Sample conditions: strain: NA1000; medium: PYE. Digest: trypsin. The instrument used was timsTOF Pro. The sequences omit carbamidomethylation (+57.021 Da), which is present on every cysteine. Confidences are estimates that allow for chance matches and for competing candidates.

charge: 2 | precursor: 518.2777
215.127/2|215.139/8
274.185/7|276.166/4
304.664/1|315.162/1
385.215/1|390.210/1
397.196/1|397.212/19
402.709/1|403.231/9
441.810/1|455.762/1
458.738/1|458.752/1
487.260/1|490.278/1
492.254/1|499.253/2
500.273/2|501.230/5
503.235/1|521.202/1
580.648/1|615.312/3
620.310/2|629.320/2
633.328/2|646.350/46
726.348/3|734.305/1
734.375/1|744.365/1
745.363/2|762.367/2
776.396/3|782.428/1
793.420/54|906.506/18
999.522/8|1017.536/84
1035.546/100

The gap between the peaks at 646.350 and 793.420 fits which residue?
Observed difference: 147.070. Matching residue: phenylalanine (F). Residue mass: 147.068.

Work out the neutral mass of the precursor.
Computed: 1034.541 Da. Method: (m/z − 1.00728) × 2.

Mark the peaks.
  1035.55 precursor
  793.42 y6
  646.35 y5
  397.21 y6^2
  906.51 y7
  403.23 y3
  215.14 a2
  274.19 y2
  501.23 y4-17
  615.31 b5-18
  776.40 y6-17
  633.33 b5
  762.37 b6
  629.32 y5-17
  744.37 b6-18
  385.22 y3-18
  734.38 a6
  315.16 y5-17^2

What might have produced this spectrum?
ELFKDEVR (confidence 0.99)

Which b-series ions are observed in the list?
b5 and b6.

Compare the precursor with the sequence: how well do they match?
Referenced to the computed m/z of 518.2771, the error is +1.1 ppm.

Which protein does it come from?
GMP synthase [glutamine-hydrolyzing] (guaA, B8GVI7), residues 373 to 380.

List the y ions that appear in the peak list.
y2, y3, y5, y6 and y7.